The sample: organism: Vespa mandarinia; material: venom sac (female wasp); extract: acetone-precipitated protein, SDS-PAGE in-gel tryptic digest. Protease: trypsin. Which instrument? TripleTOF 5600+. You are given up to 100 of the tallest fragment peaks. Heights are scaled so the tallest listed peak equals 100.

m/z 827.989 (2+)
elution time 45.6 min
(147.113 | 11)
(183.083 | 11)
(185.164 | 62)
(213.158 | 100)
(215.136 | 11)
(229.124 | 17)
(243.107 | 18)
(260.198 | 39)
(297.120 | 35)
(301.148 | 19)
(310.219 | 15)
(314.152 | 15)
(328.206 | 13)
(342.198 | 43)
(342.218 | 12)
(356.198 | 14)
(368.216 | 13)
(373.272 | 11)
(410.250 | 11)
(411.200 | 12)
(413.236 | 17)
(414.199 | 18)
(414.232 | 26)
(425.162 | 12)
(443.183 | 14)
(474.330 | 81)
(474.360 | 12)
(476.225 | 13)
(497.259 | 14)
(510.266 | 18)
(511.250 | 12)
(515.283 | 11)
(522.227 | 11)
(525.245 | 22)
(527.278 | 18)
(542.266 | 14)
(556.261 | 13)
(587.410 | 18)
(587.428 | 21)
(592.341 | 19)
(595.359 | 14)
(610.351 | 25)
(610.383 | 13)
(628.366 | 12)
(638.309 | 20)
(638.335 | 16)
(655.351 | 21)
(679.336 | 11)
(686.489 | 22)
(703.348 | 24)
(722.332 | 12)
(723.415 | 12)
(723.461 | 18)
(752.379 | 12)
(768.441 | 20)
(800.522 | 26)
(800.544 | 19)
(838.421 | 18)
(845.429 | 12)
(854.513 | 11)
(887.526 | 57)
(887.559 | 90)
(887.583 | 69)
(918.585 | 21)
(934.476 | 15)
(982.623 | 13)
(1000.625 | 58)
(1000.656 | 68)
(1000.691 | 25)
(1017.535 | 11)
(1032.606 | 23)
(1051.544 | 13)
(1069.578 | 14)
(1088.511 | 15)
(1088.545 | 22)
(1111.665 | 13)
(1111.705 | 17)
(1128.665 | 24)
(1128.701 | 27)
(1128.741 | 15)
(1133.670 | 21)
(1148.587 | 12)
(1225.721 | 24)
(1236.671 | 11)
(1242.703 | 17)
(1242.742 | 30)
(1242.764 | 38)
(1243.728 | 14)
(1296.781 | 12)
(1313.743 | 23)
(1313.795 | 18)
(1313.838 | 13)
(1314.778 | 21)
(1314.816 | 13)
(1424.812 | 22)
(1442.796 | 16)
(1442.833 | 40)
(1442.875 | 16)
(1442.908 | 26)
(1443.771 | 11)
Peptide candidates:
#1 IVEANQLSNVITILK	99%
PTMs: none
Bond coverage: 12 of 14
Measured neutral mass: 1653.963 Da
Peak identities: 147.113 y_1; 185.164 a_2; 213.158 b_2; 260.198 y_2; 301.148 internal SNV; 342.198 b_3; 413.236 b_4; 414.199 internal VEAN; 414.232 internal LSNV; 474.330 y_4; 510.266 b_5-NH3; 527.278 b_5; 587.410 y_5; 638.309 b_6-NH3; 655.351 b_6; 686.489 y_6; 800.522 y_7; 838.421 b_8-NH3; 887.559 y_8; 982.623 y_9-H2O; 1000.625 y_9; 1051.544 b_10-NH3; 1111.665 y_10-NH3; 1128.701 y_10; 1225.721 y_11-NH3; 1242.742 y_11; 1313.795 y_12; 1424.812 y_13-H2O; 1442.833 y_13